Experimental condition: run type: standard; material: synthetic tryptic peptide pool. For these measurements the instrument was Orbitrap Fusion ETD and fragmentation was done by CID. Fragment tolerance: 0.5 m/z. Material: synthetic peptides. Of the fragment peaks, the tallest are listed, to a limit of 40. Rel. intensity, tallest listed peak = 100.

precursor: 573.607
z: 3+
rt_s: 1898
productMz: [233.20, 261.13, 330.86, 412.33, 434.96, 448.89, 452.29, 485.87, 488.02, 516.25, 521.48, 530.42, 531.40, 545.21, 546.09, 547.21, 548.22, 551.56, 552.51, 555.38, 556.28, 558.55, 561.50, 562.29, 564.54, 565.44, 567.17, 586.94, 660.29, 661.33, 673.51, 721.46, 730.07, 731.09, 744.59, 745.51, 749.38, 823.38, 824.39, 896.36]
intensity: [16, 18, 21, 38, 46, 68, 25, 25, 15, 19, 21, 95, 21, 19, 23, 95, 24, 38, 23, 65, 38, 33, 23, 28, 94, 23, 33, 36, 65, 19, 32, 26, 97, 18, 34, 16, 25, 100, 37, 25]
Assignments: 547.21 is y(4)+; 660.29 is y(5)+ +I; 330.86 is y(5)++; 823.38 is y(6)+ +Y; 412.33 is y(6)++; 485.87 is y(7)++ +F; 749.38 is b(7)+; 896.36 is b(8)+ +F; 448.89 is b(8)++; 530.42 is b(9)++ +Y; 586.94 is b(10)++ +I; 548.22 is y(4)+ 13C; 661.33 is y(5)+ 13C; 824.39 is y(6)+ 13C
Hits:
- GEKSSM[Oxidation]LFYINEER: probable
PTMs: oxidation on M6
Theoretical neutral mass: 1717.7981 Da
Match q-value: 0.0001
Residues whose order the peaks leave open: G1-L7, N11-R14